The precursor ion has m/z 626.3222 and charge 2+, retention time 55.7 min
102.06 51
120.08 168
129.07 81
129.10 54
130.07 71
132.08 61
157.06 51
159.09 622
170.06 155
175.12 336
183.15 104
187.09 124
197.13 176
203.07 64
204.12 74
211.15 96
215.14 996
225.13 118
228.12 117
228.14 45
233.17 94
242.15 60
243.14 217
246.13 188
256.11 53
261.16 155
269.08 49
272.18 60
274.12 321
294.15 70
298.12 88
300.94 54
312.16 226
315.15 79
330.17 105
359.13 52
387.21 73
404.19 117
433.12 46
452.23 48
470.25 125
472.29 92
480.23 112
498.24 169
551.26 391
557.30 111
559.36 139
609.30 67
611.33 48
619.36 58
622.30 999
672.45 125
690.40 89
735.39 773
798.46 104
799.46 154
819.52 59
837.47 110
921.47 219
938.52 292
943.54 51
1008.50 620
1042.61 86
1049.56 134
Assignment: SDDDFLTVIAR
Assignment confidence: 0.90
Mods: none
Formula: C54H86N14O20
Share of listed intensity explained: 9%
Bond coverage: 5 of 10
Measured neutral mass: 1250.630 Da
Ions assigned: 120.08 imm(F), 175.12 y1, 203.07 b2, 433.12 b4, 559.36 y5, 672.45 y6, 819.52 y7
Looks chimeric with: EISWLAFNDR (2+), giving 243.14 b2, 330.17 b3, 404.19 y3, 551.26 y4, 622.30 y5, 735.39 y6, 921.47 y7, 1008.50 y8

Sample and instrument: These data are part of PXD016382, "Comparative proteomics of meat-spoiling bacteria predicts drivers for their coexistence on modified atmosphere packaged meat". Sample conditions: material: bacterial cells; medium: meat simulation medium; time: exponential growth phase. Proteolytic enzyme: trypsin. Spectra from Q Exactive HF-X, fragmentation method HCD.